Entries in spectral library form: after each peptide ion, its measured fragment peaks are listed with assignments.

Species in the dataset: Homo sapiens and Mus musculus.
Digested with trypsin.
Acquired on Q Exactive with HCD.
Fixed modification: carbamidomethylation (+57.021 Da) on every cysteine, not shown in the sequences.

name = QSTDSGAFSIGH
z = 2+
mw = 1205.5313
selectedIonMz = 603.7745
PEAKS
1033.461 48 "b11-H2O"
991.453 46 "y10"
982.499 163
965.469 73
962.471 72
948.460 42
947.475 49
945.463 43
891.417 40
890.402 70 "y9"
881.426 38
876.437 40
863.356 51 "b9-H2O"
854.439 209
834.450 59
801.419 40
776.365 50
775.378 118 "y8"
757.377 39 "y8-H2O"
740.397 70
730.337 45
688.341 112 "y7"
650.317 73
631.321 43 "y6"
611.352 367
594.761 117 "precursor-H2O 2+"
594.310 46
587.294 39
586.320 80
585.308 45
579.280 132
560.288 115 "y5"
541.191 44
531.292 71
515.285 64
482.749 85
425.203 39
414.165 53 "b4-H2O"
413.214 114 "y4"
401.215 165
379.199 74
326.182 94 "y3"
313.187 44
301.187 51
287.136 44
282.109 45
244.166 40
244.093 50
243.110 42
242.150 134
227.175 108
226.083 42
225.124 43
219.114 47
217.081 61
216.135 44
216.098 124 "b2"
215.139 176
213.099 354 "y2"
204.134 49
202.083 55
201.124 61
199.181 226
199.072 72 "b2-NH3"
198.088 90 "b2-H2O"
197.128 59
188.104 62 "a2"
187.144 56
175.119 283
171.077 130
169.098 39
159.092 40
157.134 47
156.077 262 "y1"
155.081 60
147.113 175
147.077 114
143.082 42
141.103 47
136.076 298
133.043 112
131.118 58
130.087 101
130.050 50
129.103 408
129.066 66
127.087 55
126.055 53
125.071 39
120.081 221 "F immonium"
115.087 48
110.072 244 "H immonium"
102.055 188
101.071 301 "a1"
95.061 64
88.040 41 "D immonium"
87.056 49
86.097 999 "L/I immonium"
84.081 262
84.045 336 "Q-NH3 immonium"
Chance of being right: 99%

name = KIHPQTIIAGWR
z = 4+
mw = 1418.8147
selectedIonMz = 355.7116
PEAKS
818.485 188 "b7"
800.469 44
705.403 293 "b6"
687.393 245 "b6-H2O"
670.369 43
661.386 21
604.359 88 "b5"
602.339 56 "y5"
600.405 23
587.331 19 "b5-NH3"
559.304 18
529.346 209
508.291 91
502.334 37
489.257 999 "y4"
487.323 36
472.232 60 "y4-NH3"
452.293 19
447.307 22
440.249 38 "internal-PQTI"
422.240 41
418.220 975 "y3"
417.248 19
416.261 87
412.252 42
409.748 272 "b7 2+"
401.193 64 "y3-NH3"
400.743 129 "b7-H2O 2+"
395.751 313
387.239 91
386.745 56
383.183 62
379.245 250 "b3"
378.230 56
376.198 23
373.738 19
373.080 140
362.209 66
361.720 38
361.236 32 "b3-H2O"
361.197 212 "y2"
353.206 335 "b6 2+"
352.714 19
345.229 28
344.699 148
344.203 344 "b6-H2O 2+"
339.207 55
338.195 50
337.211 37
336.714 22
335.686 94
331.192 20
330.696 44
327.170 87
309.156 109
302.682 110 "b5 2+"
294.170 38 "b5-NH3 2+"
288.684 47
288.203 43
287.008 110
285.010 840
279.145 42
268.978 105
264.169 55
258.496 21
245.132 53 "y4 2+"
244.108 145 "internal-GW"
235.119 39 "internal-HP"
227.174 19 "internal-II"
226.119 124 "internal-PQ"
220.800 21
216.113 101 "internal-GW-CO"
209.613 41 "y3 2+"
201.124 34
199.181 91 "internal-II-CO"
198.123 23 "internal-PQ-CO"
187.144 64
187.087 36
185.129 68 "internal-IA"
177.102 60
175.119 475 "y1"
172.589 61 "y2-NH3 2+"
159.092 233 "W immonium"
158.092 106 "y1-NH3"
157.134 159 "internal-IA-CO"
157.108 20 "y1-H2O"
155.118 52
147.113 71
143.118 40
136.076 86
132.081 76
130.086 56
129.102 135
129.066 42 "internal-AG"
120.081 195
116.071 39
115.087 42
112.087 39 "R-NH3 immonium"
110.072 183 "H immonium"
101.071 61 "Q immonium"
Chance of being right: 99%

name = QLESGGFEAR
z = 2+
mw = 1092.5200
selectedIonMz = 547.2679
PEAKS
992.499 43
922.480 60
861.409 94
852.385 289 "y8"
849.422 55
837.412 100
836.419 173
834.377 93 "y8-H2O"
823.407 197
772.423 87
766.380 91
746.375 47
723.339 563 "y7"
679.323 48
659.335 139
653.312 61
652.292 166
641.326 49
636.309 181 "y6"
633.297 94
588.297 72
581.261 67
579.288 90 "y5"
540.286 42
538.263 303 "precursor-H2O 2+"
537.296 88
529.255 65
528.271 63
522.267 54 "y4"
461.740 57
431.237 57
412.209 144
383.695 118
375.199 70 "y3"
354.166 59 "b3-NH3"
353.183 43 "b3-H2O"
350.135 59
341.255 48
341.218 48
270.182 77
262.151 46
258.145 62
256.166 262
246.156 205 "y2"
242.150 59 "b2"
240.135 51
235.109 58
229.118 42
225.125 114 "b2-NH3"
224.139 104 "b2-H2O"
219.149 104
218.149 46
215.139 86
214.155 194 "a2"
211.144 153
207.112 126
201.123 132
199.072 64
197.129 285
196.145 150
185.165 106
185.129 142
185.092 43
175.119 403 "y1"
171.113 152
171.077 63
169.134 50
159.092 81
158.092 46 "y1-NH3"
157.134 176
157.097 144
155.082 97
147.113 182
143.118 161
141.066 59
136.076 361
133.043 84
130.086 176
130.065 83
129.102 579
129.066 69
127.087 89
125.071 67
120.081 294 "F immonium"
116.071 43
113.071 45
112.087 64 "R-NH3 immonium"
111.056 62
110.072 167
104.053 130
102.055 416 "E immonium"
101.072 174 "a1"
95.061 83
88.040 63
87.056 63
86.097 999 "L/I immonium"
84.081 432
84.045 338 "E-H2O immonium"
83.061 105
82.053 42
Chance of being right: 99%